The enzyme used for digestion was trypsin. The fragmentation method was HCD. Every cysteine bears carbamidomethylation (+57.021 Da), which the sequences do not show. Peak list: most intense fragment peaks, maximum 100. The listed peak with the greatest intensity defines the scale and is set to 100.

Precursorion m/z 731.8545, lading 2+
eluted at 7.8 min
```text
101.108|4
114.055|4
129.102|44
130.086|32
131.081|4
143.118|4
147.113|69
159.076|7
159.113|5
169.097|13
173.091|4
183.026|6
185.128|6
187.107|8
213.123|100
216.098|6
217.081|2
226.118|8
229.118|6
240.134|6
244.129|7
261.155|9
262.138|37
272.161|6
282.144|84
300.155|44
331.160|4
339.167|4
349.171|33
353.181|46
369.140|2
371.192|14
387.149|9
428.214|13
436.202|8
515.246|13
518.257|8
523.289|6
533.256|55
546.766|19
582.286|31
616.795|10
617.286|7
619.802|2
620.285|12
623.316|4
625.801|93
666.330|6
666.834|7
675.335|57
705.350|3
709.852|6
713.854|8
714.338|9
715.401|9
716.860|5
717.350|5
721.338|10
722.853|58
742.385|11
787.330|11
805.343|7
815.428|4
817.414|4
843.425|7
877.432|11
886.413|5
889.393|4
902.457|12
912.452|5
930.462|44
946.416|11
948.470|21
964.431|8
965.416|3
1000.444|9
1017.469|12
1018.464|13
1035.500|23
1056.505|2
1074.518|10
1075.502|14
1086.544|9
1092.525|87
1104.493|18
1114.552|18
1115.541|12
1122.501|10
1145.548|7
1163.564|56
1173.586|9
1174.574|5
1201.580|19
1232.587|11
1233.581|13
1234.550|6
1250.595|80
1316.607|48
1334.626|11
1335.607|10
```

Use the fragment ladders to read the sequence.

With a charge of 2+, the precursor at m/z 731.8545 amounts to 1461.694 Da as a neutral molecule.

y ions: C-terminus first, starting mass water plus a proton (19.018):
y1 147.113: +128.095 = K
y2 262.138: +115.025 = D
y3 349.171: +87.033 = S
y4 436.202: +87.031 = S
y5 533.256: +97.054 = P
y6 620.285: +87.029 = S
y7 721.338: +101.053 = T
y8 877.432: +156.094 = R
y9 948.470: +71.038 = A
y10 1035.500: +87.030 = S
y11 1092.525: +57.025 = G
y12 1163.564: +71.039 = A
y13 1250.595: +87.031 = S
Delta (MH+ - last y): 212.11 = a gap that this step does not resolve

In the b series, reading runs from the N-terminus and begins at a proton (1.007):
b1 114.055: +113.048 = A with the terminal +42.01
b2 213.123: +99.068 = V
b3 300.155: +87.032 = S
b4 371.192: +71.037 = A
b5 428.214: +57.022 = G
b6 515.246: +87.032 = S
b8 742.385: +227.139 = a gap that may be A + R, or L/I + N, or Q + V (this step gives no order)
b9 843.425: +101.040 = T
b10 930.462: +87.037 = S
b12 1114.552: +184.090 = a gap that may be P + S (this step gives no order)
b13 1201.580: +87.028 = S
b14 1316.607: +115.027 = D
The whole peptide (MH+ - H2O) lies 128.08 above the last b ion, matching K

The spectrum matches (+42.01)-AVSAGSARTSPSSDK, whose calculated mass is 1461.706 Da.

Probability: 90%
Annotation:
K immonium 101.11
b1 114.06
y1-H2O 129.10
y1-NH3 130.09
int SA-CO 131.08
y1 147.11
int SA 159.08
int VS-CO 159.11
int VS-H2O 169.10
a2 185.13
int VS 187.11
b2 213.12
int SAG 216.10
y2-H2O 244.13
y2 262.14
a3 272.16
b3-H2O 282.14
b3 300.16
y3-H2O 331.16
y3 349.17
b4-H2O 353.18
b4 371.19
int PSSD 387.15
b5 428.21
y4 436.20
b6 515.25
y10 2+ 518.26
y5 533.26
y11 2+ 546.77
y12 2+ 582.29
y13-H2O 2+ 616.80
y13-NH3 2+ 617.29
y6 620.29
y13 2+ 625.80
y14-H2O 2+ 666.33
y14-H2O 2+ iso1 666.83
y14 2+ 675.34
y7 721.34
precursor-H2O 2+ 722.85
b8 742.39
b9 843.43
y8 877.43
b10-H2O 912.45
b10 930.46
y9 948.47
y10 1035.50
y11-H2O 1074.52
y11-NH3 1075.50
y11 1092.53
b12 1114.55
y12-H2O 1145.55
y12 1163.56
a13 1173.59
b13 1201.58
y13-H2O 1232.59
y13-H2O iso1 1233.58
y13 1250.60
b14 1316.61